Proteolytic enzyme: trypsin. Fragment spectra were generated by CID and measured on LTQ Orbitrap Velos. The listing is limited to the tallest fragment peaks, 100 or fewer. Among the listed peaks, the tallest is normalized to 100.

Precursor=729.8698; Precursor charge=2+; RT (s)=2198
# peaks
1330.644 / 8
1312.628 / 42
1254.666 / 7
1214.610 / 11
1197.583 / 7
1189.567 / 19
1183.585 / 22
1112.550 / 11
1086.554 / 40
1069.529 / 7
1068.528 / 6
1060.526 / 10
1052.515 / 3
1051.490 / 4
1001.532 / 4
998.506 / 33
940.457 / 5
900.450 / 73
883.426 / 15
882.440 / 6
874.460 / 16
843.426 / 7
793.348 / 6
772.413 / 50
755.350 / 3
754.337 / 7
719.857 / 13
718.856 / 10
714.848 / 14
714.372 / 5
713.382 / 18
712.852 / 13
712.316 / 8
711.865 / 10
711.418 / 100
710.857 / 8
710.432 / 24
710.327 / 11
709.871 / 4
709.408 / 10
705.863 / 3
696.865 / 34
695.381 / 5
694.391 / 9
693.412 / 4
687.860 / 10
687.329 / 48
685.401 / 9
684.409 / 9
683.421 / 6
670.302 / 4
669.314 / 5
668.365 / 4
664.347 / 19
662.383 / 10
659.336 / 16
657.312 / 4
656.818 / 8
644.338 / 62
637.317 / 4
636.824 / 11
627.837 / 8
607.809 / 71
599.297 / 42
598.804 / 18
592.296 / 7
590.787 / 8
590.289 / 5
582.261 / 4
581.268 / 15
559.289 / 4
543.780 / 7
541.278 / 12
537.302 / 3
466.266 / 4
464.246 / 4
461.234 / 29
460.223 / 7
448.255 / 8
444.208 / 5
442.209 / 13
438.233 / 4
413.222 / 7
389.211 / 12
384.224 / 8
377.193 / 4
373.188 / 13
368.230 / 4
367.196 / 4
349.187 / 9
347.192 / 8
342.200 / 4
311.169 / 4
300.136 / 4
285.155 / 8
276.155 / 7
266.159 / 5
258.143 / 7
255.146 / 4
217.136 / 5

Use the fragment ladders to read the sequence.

Taking the precursor at m/z 729.8698 with its charge of 2+, we get a neutral mass of 1457.725 Da.

y ladder, starting at 19.018 for water plus a proton, read from the C-terminus:
y2 276.155: +257.137 = a gap that fits E + K, or R + T (order open)
y3 347.192: +71.037 = A
y4 461.234: +114.042 = N
y6 687.329: +226.095 = a gap that fits E + P (order open)
y7 843.426: +156.097 = R
y8 900.450: +57.024 = G
y10 1086.554: +186.104 = a gap that fits S + V (order open)
y11 1214.610: +128.056 = Q
From: last y ion; to: whole peptide (MH+); difference: 244.12 = a gap that fits F + P, or L/I + M (order open)

b ladder as read from the N-terminus, with a proton (1.007) as the base:
b(n) 373.188: +372.181 = unidentified residues
b(n) 460.223: +87.035 = S
b(n) 559.289: +99.066 = V
b(n) 772.413: +213.124 = a gap that fits G + R, or N + V (order open)
b(n) 998.506: +226.093 = a gap that fits E + P (order open)
b(n) 1112.550: +114.044 = N
b(n) 1183.585: +71.035 = A
b(n) 1312.628: +129.043 = E
Between the last b ion and the whole peptide (MH+ - H2O): 128.09 = K

Result: [244.12]QSVGR[226.093]NAEK, incomplete where a mass is shown.

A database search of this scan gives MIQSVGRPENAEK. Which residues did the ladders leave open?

Gap 244.12 -> MI (244.125)
Gap 226.093 -> PE (226.095)
Calculated mass 1457.730 Da; observed 1457.725 Da.

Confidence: 99%
Peaks accounted for: 217.14 a_2 | 258.14 y_2-H2O | 276.16 y_2 | 347.19 y_3 | 373.19 b_3 | 442.21 b_4-H2O | 444.21 y_4-NH3 | 460.22 b_4 | 461.23 y_4 | 541.28 b_5-H2O | 543.78 y_10++ | 559.29 b_5 | 592.30 b_11++ | 598.80 y_11-H2O++ | 607.81 y_11++ | 656.82 b_12++ | 664.35 y_12++ | 669.31 y_6-H2O | 670.30 y_6-NH3 | 687.33 y_6 | 772.41 b_7 | 843.43 y_7 | 882.44 y_8-H2O | 883.43 y_8-NH3 | 900.45 y_8 | 998.51 b_9 | 1069.53 y_10-NH3 | 1086.55 y_10 | 1112.55 b_10 | 1183.59 b_11 | 1197.58 y_11-NH3 | 1214.61 y_11 | 1312.63 b_12